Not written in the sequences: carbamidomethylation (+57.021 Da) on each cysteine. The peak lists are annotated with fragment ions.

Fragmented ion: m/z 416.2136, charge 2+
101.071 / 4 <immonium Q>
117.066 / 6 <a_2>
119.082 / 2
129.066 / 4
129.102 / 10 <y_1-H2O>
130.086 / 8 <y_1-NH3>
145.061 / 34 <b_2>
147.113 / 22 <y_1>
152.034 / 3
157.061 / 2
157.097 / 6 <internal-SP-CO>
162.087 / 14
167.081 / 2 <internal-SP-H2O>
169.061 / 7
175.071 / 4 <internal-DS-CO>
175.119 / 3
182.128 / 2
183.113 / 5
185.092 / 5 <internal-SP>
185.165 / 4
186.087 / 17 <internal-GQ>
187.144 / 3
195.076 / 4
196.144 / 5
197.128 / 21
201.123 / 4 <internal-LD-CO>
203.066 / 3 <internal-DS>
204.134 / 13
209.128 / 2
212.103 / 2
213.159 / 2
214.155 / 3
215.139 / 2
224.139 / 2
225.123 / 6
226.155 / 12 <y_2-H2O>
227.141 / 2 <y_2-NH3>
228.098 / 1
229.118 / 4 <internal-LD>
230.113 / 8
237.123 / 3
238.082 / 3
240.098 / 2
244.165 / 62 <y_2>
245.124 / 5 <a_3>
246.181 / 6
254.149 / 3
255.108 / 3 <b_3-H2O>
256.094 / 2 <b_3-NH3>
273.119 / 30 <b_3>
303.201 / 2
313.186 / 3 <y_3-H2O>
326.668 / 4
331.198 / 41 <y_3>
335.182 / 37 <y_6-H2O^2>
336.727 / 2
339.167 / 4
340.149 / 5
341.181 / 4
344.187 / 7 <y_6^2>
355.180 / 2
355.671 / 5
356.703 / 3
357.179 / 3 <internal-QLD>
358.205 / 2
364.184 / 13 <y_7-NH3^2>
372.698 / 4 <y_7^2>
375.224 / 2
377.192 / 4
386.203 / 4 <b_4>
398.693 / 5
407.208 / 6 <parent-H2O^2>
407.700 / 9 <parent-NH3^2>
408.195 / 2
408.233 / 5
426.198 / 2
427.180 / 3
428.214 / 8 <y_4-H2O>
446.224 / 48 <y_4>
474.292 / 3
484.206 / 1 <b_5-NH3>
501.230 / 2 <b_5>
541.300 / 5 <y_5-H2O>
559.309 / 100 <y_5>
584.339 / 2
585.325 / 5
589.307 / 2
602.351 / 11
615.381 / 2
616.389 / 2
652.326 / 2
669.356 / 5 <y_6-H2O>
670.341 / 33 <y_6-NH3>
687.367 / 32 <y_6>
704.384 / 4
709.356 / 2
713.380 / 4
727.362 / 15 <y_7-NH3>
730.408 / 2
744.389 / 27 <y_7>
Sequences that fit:
1) SGQLDSPK - confident
Molecular formula: C34H58N10O14
Explained intensity: 74%
Bond coverage: 7 of 7
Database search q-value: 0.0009
From protein: Trans-1,2-dihydrobenzene-1,2-diol dehydrogenase (MGAL_10B091397, A0A8B6GTY8)
Protein's organism: Mytilus galloprovincialis
Neutral mass: 830.413 Da
Stretches of unproven order: none

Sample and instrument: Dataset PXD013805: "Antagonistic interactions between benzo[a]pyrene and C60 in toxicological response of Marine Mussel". Source species: Mytilus galloprovincialis. Marine mussels were exposed for 3 days to benzo[a]pyrene, fullerene (nC60) or mixtures of benzo[a]pyrene with 1 mg/L nC60, against a DMSO vehicle control, to study the interaction of the two contaminants. Label-free shotgun proteomics of digestive gland tissue (3 pooled mussels per replicate) was used alongside DNA damage biomarkers and chemical uptake measurements. Sample conditions: material: digestive gland. Digest: trypsin. MS instrument: LTQ Orbitrap Velos.